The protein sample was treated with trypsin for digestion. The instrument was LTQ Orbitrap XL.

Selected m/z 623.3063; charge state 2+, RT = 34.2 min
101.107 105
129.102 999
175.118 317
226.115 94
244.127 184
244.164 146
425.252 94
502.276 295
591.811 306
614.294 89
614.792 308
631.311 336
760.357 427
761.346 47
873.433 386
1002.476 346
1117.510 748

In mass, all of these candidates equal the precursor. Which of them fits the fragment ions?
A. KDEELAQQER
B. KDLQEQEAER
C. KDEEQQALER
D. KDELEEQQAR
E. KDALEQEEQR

D, that is, KDELEEQQAR.

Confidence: 99%
Fragment ions: 101.107 (a1); 175.118 (y1); 226.115 (b2-H2O); 244.127 (b2); 502.276 (y4); 614.294 (precursor-H2O^2); 614.792 (precursor-NH3^2); 631.311 (y5); 760.357 (y6); 873.433 (y7); 1002.476 (y8); 1117.510 (y9)